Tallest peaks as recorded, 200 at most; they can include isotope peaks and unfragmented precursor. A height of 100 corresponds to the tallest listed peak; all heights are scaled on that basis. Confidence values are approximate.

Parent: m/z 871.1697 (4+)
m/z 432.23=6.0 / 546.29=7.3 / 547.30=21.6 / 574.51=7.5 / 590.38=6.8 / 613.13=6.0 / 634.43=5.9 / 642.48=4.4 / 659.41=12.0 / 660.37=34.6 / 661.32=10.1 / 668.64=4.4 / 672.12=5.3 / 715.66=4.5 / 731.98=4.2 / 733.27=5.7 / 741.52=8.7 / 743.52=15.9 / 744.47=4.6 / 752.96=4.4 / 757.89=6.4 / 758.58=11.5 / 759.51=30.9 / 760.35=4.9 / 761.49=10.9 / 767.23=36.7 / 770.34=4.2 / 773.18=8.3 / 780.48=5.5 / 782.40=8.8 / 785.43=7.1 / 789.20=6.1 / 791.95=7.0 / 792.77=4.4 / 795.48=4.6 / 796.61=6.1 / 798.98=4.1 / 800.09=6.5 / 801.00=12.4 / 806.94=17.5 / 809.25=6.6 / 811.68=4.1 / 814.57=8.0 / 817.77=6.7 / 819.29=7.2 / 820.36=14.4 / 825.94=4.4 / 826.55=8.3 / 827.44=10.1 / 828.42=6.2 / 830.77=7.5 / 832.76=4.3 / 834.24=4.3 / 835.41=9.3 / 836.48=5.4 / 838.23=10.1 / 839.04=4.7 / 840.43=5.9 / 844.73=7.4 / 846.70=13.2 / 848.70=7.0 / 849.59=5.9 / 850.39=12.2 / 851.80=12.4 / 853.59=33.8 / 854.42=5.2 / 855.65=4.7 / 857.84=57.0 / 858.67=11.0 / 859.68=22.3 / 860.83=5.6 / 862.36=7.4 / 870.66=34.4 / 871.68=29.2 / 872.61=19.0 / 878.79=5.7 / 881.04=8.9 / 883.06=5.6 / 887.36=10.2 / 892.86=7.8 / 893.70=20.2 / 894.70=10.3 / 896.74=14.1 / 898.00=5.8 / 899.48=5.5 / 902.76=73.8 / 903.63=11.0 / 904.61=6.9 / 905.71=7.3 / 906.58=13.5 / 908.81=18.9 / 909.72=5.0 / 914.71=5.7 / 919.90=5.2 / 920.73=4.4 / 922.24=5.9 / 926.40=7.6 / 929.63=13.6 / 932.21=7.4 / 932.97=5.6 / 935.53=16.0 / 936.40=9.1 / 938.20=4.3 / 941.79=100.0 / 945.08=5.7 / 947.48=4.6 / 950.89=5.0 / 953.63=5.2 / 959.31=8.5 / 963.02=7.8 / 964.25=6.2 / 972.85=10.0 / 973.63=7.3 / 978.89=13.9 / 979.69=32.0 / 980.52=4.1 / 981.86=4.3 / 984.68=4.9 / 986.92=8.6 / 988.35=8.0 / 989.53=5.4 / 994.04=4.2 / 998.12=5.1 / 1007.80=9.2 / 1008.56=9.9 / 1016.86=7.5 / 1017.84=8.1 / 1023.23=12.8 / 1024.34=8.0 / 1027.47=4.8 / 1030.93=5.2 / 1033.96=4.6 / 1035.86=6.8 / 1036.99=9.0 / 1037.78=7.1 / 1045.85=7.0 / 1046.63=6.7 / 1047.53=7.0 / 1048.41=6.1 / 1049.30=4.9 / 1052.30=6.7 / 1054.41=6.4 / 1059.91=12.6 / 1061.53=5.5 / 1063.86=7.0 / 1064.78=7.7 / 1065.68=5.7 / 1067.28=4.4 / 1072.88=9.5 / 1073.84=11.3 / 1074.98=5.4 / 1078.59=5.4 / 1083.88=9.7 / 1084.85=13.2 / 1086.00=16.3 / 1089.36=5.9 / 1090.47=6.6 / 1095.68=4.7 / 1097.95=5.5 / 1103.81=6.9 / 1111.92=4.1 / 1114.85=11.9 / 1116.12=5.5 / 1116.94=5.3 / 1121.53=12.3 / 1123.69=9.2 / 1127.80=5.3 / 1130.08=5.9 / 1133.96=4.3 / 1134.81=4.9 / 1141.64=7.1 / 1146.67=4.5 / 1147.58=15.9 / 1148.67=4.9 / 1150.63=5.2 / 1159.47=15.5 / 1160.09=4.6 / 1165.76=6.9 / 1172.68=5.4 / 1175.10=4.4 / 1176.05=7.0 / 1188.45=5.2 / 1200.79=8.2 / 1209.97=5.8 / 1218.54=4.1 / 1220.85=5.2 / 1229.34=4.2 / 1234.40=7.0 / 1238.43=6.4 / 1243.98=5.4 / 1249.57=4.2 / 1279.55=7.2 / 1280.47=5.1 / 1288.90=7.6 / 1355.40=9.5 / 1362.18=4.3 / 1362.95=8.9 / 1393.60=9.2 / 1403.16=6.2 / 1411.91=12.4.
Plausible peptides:
  EKDEITEHEIFM(ox)GDLPLMTATGTFVIN(deam)GAER, probability 45%
  EKDEITEHEIFMGDLPLM(ox)TATGTFVIN(deam)GAER, probability 40%
  anything else, probability 15%
The doubt is over which residue is modified.
Identified fragments (first sequence):
mz,ion
432.23,y4
547.30,y5
660.37,y6
759.51,y7
906.58,y8
896.74,y17^2+
902.76,b15^2+
1123.69,b19^2+
1159.47,b20^2+
1411.91,b25^2+
941.79,b25^3+
1147.58,y11-H2O
827.44,b7-H2O
1007.80,b17^2+ or y9
661.32,y6 isotope
760.35,y7 isotope
1148.67,y11-H2O isotope

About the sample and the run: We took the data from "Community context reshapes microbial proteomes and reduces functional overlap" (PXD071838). The digest was prepared with trypsin. The fragments were produced by CID. Low-resolution MS/MS; allow 0.5 m/z on fragment masses.